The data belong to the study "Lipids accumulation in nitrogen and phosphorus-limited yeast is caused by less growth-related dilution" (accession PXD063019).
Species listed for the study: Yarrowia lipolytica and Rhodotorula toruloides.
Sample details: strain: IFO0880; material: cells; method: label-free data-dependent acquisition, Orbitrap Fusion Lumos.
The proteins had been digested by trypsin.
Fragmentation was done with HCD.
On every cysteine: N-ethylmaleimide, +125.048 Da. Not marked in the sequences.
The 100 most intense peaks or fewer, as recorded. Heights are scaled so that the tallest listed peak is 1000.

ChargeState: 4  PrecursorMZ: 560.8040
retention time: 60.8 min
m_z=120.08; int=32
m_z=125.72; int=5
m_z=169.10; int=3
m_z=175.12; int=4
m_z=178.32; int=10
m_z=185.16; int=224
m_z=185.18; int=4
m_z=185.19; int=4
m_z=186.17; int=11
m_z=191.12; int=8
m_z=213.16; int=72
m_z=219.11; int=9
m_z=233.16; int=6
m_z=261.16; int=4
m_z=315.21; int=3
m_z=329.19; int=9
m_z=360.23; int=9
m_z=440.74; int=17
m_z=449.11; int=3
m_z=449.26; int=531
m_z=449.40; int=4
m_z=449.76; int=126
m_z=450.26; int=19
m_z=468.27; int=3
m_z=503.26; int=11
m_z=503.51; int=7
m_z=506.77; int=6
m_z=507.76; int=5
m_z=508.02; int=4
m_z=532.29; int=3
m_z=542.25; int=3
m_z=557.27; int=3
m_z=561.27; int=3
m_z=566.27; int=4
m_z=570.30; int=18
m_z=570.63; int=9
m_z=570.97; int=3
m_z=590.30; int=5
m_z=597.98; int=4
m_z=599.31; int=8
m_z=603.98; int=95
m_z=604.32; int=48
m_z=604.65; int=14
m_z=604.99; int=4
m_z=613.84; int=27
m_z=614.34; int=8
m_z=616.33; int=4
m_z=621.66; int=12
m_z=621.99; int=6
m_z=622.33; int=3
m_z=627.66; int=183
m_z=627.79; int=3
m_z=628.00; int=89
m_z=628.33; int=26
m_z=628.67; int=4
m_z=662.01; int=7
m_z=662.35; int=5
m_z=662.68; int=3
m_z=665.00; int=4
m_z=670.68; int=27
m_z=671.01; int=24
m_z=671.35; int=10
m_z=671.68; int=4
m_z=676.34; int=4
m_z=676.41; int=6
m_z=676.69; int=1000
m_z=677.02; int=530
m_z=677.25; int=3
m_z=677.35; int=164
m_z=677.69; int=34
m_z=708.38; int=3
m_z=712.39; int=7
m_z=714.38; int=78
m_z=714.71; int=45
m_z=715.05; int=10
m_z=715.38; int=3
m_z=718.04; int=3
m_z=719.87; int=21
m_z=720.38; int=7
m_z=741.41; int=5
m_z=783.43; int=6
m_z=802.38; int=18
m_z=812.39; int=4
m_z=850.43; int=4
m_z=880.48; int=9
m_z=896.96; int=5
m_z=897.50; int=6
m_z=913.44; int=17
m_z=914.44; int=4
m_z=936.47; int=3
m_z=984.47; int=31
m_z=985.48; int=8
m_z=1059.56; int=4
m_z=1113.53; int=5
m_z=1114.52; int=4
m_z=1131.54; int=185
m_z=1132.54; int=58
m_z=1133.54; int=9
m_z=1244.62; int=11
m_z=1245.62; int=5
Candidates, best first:
  VIFATNRPDTLDPALMRPGR 0.90
Chemical formula: C98H162N30O28S | Theoretical neutral mass: 2239.1896 Da | Explained intensity: 86% | Observed mass: 2239.187 Da | Order not fixed by the main ion series: P8-D9, T10-L11, P13-L15, M16-R17, P18-G19
Matched peaks:
- imm F, 120.08
- PA internal, 169.10
- y1, 175.12
- a2, 185.16
- a2 isotope, 186.17
- FA-28 internal, 191.12
- b2, 213.16
- FA internal, 219.11
- IF-28 internal, 233.16
- IF internal, 261.16
- y3, 329.19
- b3, 360.23
- y8-17^2, 440.74
- y8^2, 449.26
- y8^2 isotope, 449.76
- y8^2 2nd isotope, 450.26
- y4-17, 468.27
- y9^2, 506.77
- y18^4, 507.76
- y18^4 isotope, 508.02
- y14^3, 532.29
- PDTLD internal, 542.25
- y15^3, 570.30
- y15^3 isotope, 570.63
- y15^3 2nd isotope, 570.97
- y5-17, 599.31
- y16^3, 603.98
- y16^3 isotope, 604.32
- y16^3 2nd isotope, 604.65
- y16^3 3rd isotope, 604.99
- y11^2, 613.84
- y11^2 isotope, 614.34
- y5, 616.33
- y17^3, 627.66
- y17^3 isotope, 628.00
- y17^3 2nd isotope, 628.33
- y17^3 3rd isotope, 628.67
- y18^3, 676.69
- y18^3 isotope, 677.02
- y18^3 2nd isotope, 677.35
- y18^3 3rd isotope, 677.69
- y6-17, 712.39
- y19^3, 714.38
- y19^3 isotope, 714.71
- y19^3 2nd isotope, 715.05
- y19^3 3rd isotope, 715.38
- y13^2, 719.87
- y13^2 isotope, 720.38
- y7-17, 783.43
- y8-17, 880.48
- y16-17^2, 896.96
- y8, 897.50